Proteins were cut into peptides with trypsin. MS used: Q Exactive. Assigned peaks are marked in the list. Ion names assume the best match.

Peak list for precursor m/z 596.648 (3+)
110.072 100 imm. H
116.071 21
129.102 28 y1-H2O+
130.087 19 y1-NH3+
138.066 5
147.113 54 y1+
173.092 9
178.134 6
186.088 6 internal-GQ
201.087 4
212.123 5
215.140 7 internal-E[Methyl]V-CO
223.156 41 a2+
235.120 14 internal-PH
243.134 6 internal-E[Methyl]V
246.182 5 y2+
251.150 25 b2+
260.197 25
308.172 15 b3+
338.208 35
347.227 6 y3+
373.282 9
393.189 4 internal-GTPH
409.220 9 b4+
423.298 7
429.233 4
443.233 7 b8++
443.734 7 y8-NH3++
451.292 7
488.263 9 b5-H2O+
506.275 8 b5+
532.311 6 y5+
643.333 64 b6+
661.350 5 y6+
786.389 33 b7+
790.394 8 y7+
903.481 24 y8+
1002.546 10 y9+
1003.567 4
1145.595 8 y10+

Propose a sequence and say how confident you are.
HIGTPHE[Methyl]VLEEGQTVK
Match confidence: 0.90

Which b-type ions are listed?
b2, b3, b4, b5, b6, b7 and b8.

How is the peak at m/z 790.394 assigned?
The identity of the m/z 790.394 peak is y7+: the last 7 residues (EEGQTVK), charge 1+.

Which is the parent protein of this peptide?
Small ribosomal subunit protein bS1 homolog (ypfD, P38494), residues 309 to 324.